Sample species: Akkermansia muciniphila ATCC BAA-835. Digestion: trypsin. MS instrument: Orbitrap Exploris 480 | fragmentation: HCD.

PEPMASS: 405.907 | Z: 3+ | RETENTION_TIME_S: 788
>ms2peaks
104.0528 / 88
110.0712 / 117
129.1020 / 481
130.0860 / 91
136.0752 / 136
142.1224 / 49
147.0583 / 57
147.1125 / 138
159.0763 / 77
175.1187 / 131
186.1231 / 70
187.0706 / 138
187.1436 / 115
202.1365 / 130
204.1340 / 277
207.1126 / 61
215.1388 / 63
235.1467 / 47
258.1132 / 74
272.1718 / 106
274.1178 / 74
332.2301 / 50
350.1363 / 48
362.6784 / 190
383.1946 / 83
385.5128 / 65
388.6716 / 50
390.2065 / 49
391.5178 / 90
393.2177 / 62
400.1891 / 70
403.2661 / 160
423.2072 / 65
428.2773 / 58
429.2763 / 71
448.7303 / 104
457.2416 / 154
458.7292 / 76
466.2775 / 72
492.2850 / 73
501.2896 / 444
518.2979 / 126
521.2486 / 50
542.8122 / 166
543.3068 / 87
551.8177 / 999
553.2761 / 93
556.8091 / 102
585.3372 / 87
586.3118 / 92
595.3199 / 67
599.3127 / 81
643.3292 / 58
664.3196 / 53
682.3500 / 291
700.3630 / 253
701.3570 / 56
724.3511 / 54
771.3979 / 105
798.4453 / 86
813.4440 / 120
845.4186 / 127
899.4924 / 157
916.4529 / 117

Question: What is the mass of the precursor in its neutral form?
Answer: By the relation M = (m/z − 1.00728) × 3, M is 1214.699 Da.

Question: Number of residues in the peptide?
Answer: 11 amino acid residues.

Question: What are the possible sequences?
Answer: LTVRDLDAKGK [0.99]

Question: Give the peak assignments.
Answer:
147.11	y1 +K
204.13	y2 +G
332.23	y3 +K
403.27	y4 +A
202.14	y4++
518.30	y5 +D
501.29	y9++
551.82	y10++ +T
215.14	b2 +LT
585.34	b5 +VRD
813.44	b7 +LD
129.10	y1-H2O
130.09	y1-NH3
186.12	y2-H2O
492.29	y9-H2O++
542.81	y10-H2O++
543.31	y10-NH3++
187.14	a2

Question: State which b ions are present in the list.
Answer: b2, b5 and b7.

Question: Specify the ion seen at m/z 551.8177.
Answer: m/z 551.8177, ion y10++, the last 10 residues (TVRDLDAKGK), charge 2+.